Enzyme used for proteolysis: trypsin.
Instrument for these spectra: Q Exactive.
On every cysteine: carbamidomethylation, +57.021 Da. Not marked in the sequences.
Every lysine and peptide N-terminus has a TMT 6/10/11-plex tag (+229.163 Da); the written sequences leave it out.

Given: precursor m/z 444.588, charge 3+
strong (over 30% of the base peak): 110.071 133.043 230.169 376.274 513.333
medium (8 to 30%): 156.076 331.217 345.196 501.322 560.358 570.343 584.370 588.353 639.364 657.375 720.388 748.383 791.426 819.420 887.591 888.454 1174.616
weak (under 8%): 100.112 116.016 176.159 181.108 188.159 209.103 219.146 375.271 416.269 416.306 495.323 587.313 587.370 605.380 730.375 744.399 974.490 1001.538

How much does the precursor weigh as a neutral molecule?
1330.742 Da. Working: subtract the proton mass 1.00728 from the m/z, then multiply by 3.

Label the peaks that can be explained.
513.333	y(2)
110.071	immonium H
376.274	y(1)
230.169	intact tag
133.043	immonium C(cam)
501.322	b(3)
588.353	b(4)
748.383	b(5)
584.370	y(3)
720.388	a(5)
819.420	b(6)
570.343	b(4)-H2O
331.217	b(1)
560.358	a(4)
791.426	a(6)
888.454	y(6)
416.306	a(2)
744.399	y(4)
495.323	y(2)-H2O
209.103	int. AH
730.375	b(5)-H2O
1001.538	y(7)
181.108	int. AH-CO

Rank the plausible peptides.
TLGSCAHK (prob. 99%)